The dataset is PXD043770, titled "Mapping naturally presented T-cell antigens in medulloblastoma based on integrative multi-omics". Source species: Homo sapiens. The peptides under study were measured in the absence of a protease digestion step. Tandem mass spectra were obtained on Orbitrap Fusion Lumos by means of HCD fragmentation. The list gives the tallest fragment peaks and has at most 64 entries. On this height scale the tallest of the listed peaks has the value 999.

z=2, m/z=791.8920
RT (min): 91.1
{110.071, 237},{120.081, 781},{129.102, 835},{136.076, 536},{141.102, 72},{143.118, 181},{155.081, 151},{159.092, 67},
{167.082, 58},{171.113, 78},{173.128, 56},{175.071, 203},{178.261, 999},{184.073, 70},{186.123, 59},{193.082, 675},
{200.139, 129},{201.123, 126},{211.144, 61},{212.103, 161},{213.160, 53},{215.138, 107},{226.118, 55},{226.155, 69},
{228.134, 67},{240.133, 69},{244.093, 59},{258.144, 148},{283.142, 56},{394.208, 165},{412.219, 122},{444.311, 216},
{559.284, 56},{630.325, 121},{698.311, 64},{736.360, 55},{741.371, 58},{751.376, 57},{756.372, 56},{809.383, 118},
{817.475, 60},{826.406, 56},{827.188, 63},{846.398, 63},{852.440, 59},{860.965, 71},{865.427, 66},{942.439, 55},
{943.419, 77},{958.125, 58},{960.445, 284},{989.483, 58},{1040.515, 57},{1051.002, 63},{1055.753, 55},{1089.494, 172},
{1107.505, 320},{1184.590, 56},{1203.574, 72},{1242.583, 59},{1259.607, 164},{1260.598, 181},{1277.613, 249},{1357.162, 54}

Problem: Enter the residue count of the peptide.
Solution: Length: 16 residues.

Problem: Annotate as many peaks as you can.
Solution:
| m/z | ion |
|---|---|
| 193.082 | y2 |
| 155.081 | b2 |
| 212.103 | b3 |
| 412.219 | b5 |
| 559.284 | b6 |
| 630.325 | b7 |
| 846.398 | b9 |
| 960.445 | b10 |
| 1107.505 | b11 |
| 1277.613 | b13 |
| 175.071 | y2-H2O |
| 394.208 | b5-H2O |
| 942.439 | b10-H2O |
| 943.419 | b10-NH3 |
| 1089.494 | b11-H2O |
| 1203.574 | b12-NH3 |
| 1259.607 | b13-H2O |
| 1260.598 | b13-NH3 |
| 143.118 | int(LG-CO) |
| 171.113 | int(LG) |
| 173.128 | int(SL-CO) |
| 201.123 | int(SL) |
| 240.133 | int(GSL-H2O) |
| 244.093 | int(EN) |
| 258.144 | int(GSL) |
| 120.081 | Imm-F |

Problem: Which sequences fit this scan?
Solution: GPGSLFASENFLGISS (0.99)

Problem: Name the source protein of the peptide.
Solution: Zinc finger CCCH domain-containing protein 7A (ZC3H7A, Q8IWR0), residues 394 to 409.

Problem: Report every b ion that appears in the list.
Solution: b2, b3, b5, b6, b7, b9, b10, b11 and b13.